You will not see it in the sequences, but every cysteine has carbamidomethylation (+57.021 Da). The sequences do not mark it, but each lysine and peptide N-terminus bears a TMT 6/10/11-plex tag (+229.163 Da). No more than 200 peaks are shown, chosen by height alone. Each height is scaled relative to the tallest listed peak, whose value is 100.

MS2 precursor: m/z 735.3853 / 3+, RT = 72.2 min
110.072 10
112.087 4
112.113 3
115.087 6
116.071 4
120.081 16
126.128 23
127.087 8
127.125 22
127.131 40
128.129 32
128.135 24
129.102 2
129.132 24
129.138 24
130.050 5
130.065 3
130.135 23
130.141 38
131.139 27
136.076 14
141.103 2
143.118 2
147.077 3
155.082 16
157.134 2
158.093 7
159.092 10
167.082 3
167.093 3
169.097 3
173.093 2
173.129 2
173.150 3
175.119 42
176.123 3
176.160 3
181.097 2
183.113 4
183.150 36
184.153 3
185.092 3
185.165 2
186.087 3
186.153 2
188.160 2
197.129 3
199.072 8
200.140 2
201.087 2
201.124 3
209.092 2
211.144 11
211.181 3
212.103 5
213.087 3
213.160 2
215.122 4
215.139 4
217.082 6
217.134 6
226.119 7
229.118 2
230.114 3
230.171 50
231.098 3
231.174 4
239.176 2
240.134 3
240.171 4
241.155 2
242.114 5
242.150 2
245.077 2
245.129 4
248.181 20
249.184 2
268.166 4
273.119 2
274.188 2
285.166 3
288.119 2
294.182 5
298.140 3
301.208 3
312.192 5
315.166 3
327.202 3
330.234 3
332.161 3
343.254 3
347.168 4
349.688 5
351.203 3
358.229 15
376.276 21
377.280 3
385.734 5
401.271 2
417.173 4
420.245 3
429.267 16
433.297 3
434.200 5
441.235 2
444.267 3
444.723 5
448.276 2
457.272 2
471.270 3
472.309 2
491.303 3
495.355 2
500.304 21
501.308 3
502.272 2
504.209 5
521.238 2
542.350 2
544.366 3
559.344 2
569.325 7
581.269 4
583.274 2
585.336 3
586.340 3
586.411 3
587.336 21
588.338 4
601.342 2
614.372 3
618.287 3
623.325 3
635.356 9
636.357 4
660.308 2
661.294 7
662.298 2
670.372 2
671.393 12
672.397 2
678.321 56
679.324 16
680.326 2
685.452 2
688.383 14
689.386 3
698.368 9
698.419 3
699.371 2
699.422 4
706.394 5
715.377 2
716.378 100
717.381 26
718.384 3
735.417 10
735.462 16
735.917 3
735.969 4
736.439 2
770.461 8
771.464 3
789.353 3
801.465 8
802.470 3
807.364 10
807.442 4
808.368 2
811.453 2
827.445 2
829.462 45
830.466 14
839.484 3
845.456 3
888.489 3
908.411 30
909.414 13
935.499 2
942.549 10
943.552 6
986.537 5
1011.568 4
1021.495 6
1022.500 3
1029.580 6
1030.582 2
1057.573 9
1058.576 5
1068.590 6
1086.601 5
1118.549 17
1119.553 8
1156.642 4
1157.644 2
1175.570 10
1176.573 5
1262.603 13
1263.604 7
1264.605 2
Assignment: QAASEILSGPITEPFSGDR
Assignment confidence: confident
Modified residues: only the fixed ones
Calculated monoisotopic mass: 2203.1324 Da
Bonds covered: 17 of 18
Neutral mass: 2203.134 Da
Order not shown by the fragments: G17-D18
Fragment ions: Imm-R-NH3 112.087, Imm-F 120.081, reporter 126.128, internal GP-CO 127.087, reporter 127.125, reporter 127.131, reporter 128.129, reporter 128.135, reporter 129.132, reporter 129.138, reporter 130.135, reporter 130.141, reporter 131.139, internal GP 155.082, y1-NH3 158.093, internal LS-CO 173.129, y1 175.119, y1 M+1 176.123, internal LS-H2O 183.113, internal PI-CO 183.150, internal PI-CO M+1 184.153, internal IT-H2O 197.129, internal SE-H2O 199.072, internal LS 201.124, y4-NH3 2+ 209.092, internal PI 211.144, internal AAS-H2O 212.103, internal TE-H2O 213.087, internal IT 215.139, internal SE 217.082, internal PF-CO 217.134, internal AAS 230.114, cleaved tag 230.171, internal TE 231.098, cleaved tag M+1 231.174, internal SGP 242.114, internal PF 245.129, internal GPI 268.166, y2-NH3 273.119, internal ASE 288.119, internal PIT-H2O 294.182, internal PIT 312.192, a1 330.234, internal PFS 332.161, y3 347.168, b1 358.229, a2 401.271, y4-NH3 417.173, b2 429.267, y4 434.200, internal PITE 441.235, a3 472.309, b3 500.304, b3 M+1 501.308, internal PFSGD 504.209, a4 559.344, b4-H2O 569.325, y5 581.269, b4 587.336, b4 M+1 588.338, y6-H2O 660.308, y6-NH3 661.294, y6-NH3 M+1 662.298, y6 678.321, y6 M+1 679.324, y6 M+2 680.326, a5 688.383, a5 M+1 689.386, b5-H2O 698.368, b5-H2O M+1 699.371, b5 716.378, b5 M+1 717.381, b5 M+2 718.384, y7-H2O 789.353, a6 801.465, a6 M+1 802.470, y7 807.364, y7 M+1 808.368, b6-H2O 811.453, b6 829.462, b6 M+1 830.466, y8 908.411, y8 M+1 909.414, b7 942.549, b7 M+1 943.552, b8-H2O 1011.568, y9 1021.495, y9 M+1 1022.500, b8 1029.580, b8 M+1 1030.582, b9-H2O 1068.590, b9 1086.601, y10 1118.549, y10 M+1 1119.553, y11 1175.570, y11 M+1 1176.573, y12 1262.603, y12 M+1 1263.604, y12 M+2 1264.605

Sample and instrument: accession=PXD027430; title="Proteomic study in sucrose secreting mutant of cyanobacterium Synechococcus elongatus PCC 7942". Taxon: Synechococcus elongatus PCC 7942 = FACHB-805. Recorded for this sample: strain: PCC 7942. The protease here was trypsin. Spectra from Q Exactive HF.